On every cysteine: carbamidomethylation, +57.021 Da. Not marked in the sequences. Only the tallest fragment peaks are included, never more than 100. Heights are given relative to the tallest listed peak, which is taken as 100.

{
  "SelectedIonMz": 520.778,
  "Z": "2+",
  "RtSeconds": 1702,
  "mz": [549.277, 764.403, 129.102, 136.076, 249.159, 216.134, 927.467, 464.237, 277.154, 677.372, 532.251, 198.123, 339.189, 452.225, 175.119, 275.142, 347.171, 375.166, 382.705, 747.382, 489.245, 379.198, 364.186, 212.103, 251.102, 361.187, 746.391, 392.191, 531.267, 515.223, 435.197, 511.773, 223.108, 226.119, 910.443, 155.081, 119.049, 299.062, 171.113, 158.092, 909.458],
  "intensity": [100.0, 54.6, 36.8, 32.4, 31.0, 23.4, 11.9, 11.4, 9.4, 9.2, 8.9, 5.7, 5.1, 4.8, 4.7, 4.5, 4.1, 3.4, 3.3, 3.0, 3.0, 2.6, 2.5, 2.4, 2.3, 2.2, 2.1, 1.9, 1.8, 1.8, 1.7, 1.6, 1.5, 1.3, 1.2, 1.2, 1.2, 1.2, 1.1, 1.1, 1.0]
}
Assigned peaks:
- 136.08: imm(Y)
- 155.08: internal PG
- 158.09: y_1-17
- 175.12: y_1
- 198.12: internal SK-18
- 212.10: internal PGG
- 216.13: internal SK
- 223.11: internal YS-28
- 249.16: a_2
- 251.10: internal YS
- 275.14: y_5^2+
- 277.15: b_2
- 339.19: y_6^2+
- 361.19: internal YSK-18
- 364.19: b_3
- 375.17: internal PGGY
- 379.20: internal YSK
- 382.71: y_7^2+
- 435.20: y_4-17
- 452.23: y_4
- 464.24: y_8^2+
- 511.77: precursor-18^2+
- 532.25: y_5-17
- 549.28: y_5
- 677.37: y_6
- 746.39: y_7-18
- 747.38: y_7-17
- 764.40: y_7
- 909.46: y_8-18
- 910.44: y_8-17
- 927.47: y_8
Shortlist:
1. IYSKPGGYR [0.99]
Modified residues: none
Monoisotopic mass: 1039.5451 Da
Bonds covered: 6 of 8
Protein match: Guanylate-binding protein 1 (GBP1, P32455)
Protein positions: 426-434
Organism: Homo sapiens
Residues whose order the peaks leave open: G6-Y8

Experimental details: The sample comes from Homo sapiens. Fragmented using HCD.